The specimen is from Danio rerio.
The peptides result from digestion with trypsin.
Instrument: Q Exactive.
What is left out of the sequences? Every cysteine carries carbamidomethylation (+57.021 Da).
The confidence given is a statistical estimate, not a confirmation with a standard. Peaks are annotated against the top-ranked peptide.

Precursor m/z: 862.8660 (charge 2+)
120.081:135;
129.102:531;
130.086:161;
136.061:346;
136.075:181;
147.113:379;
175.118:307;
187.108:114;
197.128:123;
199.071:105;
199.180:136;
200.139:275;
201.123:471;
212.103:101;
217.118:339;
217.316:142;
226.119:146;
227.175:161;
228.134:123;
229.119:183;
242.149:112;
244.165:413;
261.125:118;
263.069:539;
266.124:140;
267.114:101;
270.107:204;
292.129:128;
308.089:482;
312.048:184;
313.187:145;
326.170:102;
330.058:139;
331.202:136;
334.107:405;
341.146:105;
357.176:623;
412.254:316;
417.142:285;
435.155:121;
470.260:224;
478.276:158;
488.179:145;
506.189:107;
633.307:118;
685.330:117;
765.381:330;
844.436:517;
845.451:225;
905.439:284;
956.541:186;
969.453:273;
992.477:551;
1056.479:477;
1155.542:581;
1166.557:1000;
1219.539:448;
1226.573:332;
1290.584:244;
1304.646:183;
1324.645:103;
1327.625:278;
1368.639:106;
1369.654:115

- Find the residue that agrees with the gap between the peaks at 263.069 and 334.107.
  Spacing 71.038 -> alanine (A), residue mass 71.037.

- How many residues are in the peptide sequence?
  Number of residues: 16.

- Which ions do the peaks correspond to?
  175.118: y1+ | 331.202: y3+ | 478.276: y4+ | 765.381: y7+ | 969.453: y9+ | 1056.479: y10+ | 1219.539: y11+ | 1290.584: y12+ | 263.069: b2+ | 334.107: b3+ | 435.155: b4+ | 506.189: b5+ | 992.477: y10-CH4SO+ | 1155.542: y11-CH4SO+ | 1226.573: y12-CH4SO+ | 1327.625: y13-CH4SO+ | 199.071: b2-CH4SO+ | 270.107: b3-CH4SO+ | 417.142: b4-H2O+ | 488.179: b5-H2O+ | 120.081: immonium F | 136.075: immonium Y

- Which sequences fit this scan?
  M[Oxidation]DATAYSGM[Oxidation]ASEFGVR
Assignment confidence: 0.99

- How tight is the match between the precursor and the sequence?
  Computed m/z 862.8664, giving -0.4 ppm error.

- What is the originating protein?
  Protein disulfide-isomerase TMX3 isoform X2 (tmx3b, A0AC58IQI6), residues 75 to 90.

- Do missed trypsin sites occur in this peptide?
  The peptide contains none.

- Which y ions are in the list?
  y1, y3, y4, y7, y9, y10, y11 and y12.